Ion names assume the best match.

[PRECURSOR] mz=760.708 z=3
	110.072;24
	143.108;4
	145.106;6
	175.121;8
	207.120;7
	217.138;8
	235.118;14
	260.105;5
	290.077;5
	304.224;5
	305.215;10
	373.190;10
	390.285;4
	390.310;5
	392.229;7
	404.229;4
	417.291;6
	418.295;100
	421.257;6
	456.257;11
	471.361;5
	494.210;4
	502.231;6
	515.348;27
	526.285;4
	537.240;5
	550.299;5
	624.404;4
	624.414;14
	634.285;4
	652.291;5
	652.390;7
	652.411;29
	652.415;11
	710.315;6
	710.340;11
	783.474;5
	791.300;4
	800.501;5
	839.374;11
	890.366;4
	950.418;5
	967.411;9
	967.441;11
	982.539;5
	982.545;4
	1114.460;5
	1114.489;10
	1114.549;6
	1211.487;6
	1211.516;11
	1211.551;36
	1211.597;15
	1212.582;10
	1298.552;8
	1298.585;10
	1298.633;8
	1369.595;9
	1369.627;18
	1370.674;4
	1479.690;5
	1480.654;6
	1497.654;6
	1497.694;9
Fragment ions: 175.12 (y1), 421.26 (y3), 550.30 (y4), 710.34 (y5), 839.37 (y6), 967.44 (y7), 1114.49 (y8), 1211.55 (y9), 1298.59 (y10), 1369.63 (y11), 1497.69 (y12), 418.30 (b1), 515.35 (b2), 652.41 (b3), 392.23 (b4++), 456.26 (b5++), 982.55 (b6), 404.23 (y3-NH3), 950.42 (y7-NH3), 1479.69 (y12-H2O), 1480.65 (y12-NH3), 526.29 (b7-H2O++), 624.41 (a3), 235.12 (int PH), 260.11 (int MQ), 373.19 (int PFQ), 502.23 (int PFQE), 652.29 (int PHMQAS), 791.30 (int PFQEC(+57.02)E), 110.07 (Imm-H), 305.22 (cleaved tag)
Putative peptide: (+304.21)-LPHMQASPFQEC(+57.02)EVFR
Assignment confidence: almost certain, 99%
Calculated monoisotopic mass: 2279.1134 Da
Matched intensity: 67%
Backbone bonds with an ion: 14 of 15
Observed mass: 2279.102 Da

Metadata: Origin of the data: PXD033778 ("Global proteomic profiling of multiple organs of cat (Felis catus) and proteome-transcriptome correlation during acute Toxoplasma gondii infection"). The material is from Felis catus. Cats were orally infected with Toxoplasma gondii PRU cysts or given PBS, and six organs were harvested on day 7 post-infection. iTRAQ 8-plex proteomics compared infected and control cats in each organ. Sample details: time: 7 days post-infection. Digestion enzyme: trypsin. Measured on TripleTOF 5600.